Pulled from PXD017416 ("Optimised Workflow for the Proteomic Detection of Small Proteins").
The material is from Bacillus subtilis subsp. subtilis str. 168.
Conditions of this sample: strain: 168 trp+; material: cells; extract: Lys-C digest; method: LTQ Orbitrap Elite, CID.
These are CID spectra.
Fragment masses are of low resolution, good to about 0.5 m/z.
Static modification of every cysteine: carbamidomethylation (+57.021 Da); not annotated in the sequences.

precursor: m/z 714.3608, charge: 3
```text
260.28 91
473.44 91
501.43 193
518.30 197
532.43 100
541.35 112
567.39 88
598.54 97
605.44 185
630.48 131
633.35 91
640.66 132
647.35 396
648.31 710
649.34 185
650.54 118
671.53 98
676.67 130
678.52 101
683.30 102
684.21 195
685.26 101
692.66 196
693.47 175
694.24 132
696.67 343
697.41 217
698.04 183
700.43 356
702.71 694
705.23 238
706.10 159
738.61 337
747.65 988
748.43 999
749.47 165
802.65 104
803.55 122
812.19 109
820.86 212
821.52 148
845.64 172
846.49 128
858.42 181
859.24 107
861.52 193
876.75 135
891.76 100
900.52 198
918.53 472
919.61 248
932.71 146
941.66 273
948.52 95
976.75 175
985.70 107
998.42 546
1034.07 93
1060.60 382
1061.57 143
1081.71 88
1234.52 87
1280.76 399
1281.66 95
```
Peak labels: [(260.28, "y2+"), (473.44, "b8++"), (518.30, "y4+"), (532.43, "y9-H2O++"), (541.35, "y9++"), (647.35, "y5+"), (648.31, "b5+"), (649.34, "b5+ isotope"), (697.41, "b12++"), (747.65, "y13++"), (748.43, "y6+"), (749.47, "y6+ isotope"), (803.55, "b14-H2O++"), (820.86, "y14++"), (858.42, "b7+"), (859.24, "b7+ isotope"), (861.52, "y7+"), (900.52, "y8-H2O+"), (918.53, "y8+"), (919.61, "y8+ isotope"), (941.66, "b16++"), (985.70, "y17++"), (998.42, "b17++"), (1060.60, "b9+"), (1061.57, "b9+ isotope"), (1081.71, "y9+"), (1280.76, "b11+"), (1281.66, "b11+ isotope")]
Proposed sequence: [Carbamyl]-KSELFPLSDYGLTEEEIK (70%)
Measured neutral mass: 2140.061 Da